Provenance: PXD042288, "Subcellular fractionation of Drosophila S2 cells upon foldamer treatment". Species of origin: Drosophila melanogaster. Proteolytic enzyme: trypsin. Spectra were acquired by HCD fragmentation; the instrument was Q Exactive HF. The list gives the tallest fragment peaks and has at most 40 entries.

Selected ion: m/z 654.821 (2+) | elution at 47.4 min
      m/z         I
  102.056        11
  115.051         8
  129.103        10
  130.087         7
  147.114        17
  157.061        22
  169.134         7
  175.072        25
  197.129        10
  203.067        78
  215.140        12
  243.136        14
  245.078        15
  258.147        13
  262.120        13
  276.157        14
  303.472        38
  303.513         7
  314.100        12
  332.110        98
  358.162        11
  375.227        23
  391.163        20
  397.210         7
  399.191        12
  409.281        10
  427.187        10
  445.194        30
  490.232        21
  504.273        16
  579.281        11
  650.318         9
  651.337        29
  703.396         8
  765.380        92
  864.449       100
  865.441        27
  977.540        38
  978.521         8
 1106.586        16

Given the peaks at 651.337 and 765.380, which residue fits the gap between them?
Observed difference: 114.043. Matching residue: asparagine (N). Residue mass: 114.043.

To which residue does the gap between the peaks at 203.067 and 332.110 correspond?
The residue matching the gap of 129.043 is glutamate (E), residue mass 129.043.

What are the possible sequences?
SDELVNFEVEK 0.99

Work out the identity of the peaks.
immonium E (102.06), y1-H2O+ (129.10), y1-NH3+ (130.09), y1+ (147.11), a2+ (175.07), b2+ (203.07), internal EL-CO (215.14), internal EL (243.14), internal DE (245.08), y2-H2O+ (258.15), internal NF (262.12), y2+ (276.16), b3-H2O+ (314.10), b3+ (332.11), internal DEL (358.16), y3+ (375.23), internal NFE (391.16), b4-H2O+ (427.19), b4+ (445.19), internal VNFE (490.23), y4+ (504.27), y5+ (651.34), y6+ (765.38), y7+ (864.45), y8+ (977.54), y9+ (1106.59)

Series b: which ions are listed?
b2, b3 and b4.

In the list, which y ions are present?
y1, y2, y3, y4, y5, y6, y7, y8 and y9.